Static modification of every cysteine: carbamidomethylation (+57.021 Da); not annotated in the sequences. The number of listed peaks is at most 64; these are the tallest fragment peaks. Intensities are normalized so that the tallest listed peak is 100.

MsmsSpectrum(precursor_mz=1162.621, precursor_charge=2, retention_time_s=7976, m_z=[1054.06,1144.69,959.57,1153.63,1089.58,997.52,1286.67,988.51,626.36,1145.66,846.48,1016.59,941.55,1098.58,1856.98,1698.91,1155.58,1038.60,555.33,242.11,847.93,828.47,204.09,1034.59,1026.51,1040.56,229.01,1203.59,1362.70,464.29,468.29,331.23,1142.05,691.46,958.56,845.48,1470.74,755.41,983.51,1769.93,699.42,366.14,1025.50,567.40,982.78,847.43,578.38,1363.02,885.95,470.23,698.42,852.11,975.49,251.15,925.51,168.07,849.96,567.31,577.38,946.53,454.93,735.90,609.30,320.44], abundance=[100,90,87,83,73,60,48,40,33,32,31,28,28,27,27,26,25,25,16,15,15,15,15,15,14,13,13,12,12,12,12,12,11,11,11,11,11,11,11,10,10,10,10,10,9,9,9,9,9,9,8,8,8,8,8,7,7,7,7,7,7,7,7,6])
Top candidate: RVLVVGMGNSGTDIAVEASHLAK
Est. probability: 99%
Chemical formula: C99H170N30O32S
Monoisotopic mass: 2323.2318 Da
Explained intensity: 47%
Cleavages seen: 12 of 22
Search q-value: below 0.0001
Source protein: Flavin-containing monooxygenase 1 (Fmo1, P50285)
Protein's organism: Mus musculus
Observed mass: 2323.227 Da
Fragment ions:
m/z 251.15: internal HL
m/z 331.23: y3
m/z 468.29: y4
m/z 555.33: y5
m/z 567.40: b5
m/z 626.36: y6
m/z 735.90: b15++
m/z 755.41: y7
m/z 849.96: b17++
m/z 925.51: y9
m/z 988.51: b20-H2O++
m/z 997.52: b20++
m/z 1026.51: y21-NH3++
m/z 1038.60: y10
m/z 1054.06: b21++
m/z 1089.58: b22++
m/z 1153.63: y11
m/z 1286.67: b13
m/z 1698.91: b17
m/z 1769.93: b18
m/z 1856.98: b19

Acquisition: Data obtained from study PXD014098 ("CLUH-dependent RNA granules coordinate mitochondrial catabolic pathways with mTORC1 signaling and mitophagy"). The sample derives from Mus musculus. Experimental condition: material: primary hepatocytes; genotype: liver-specific Cluh knockout. The enzyme used for digestion was trypsin. Which instrument and fragmentation? Q Exactive and HCD.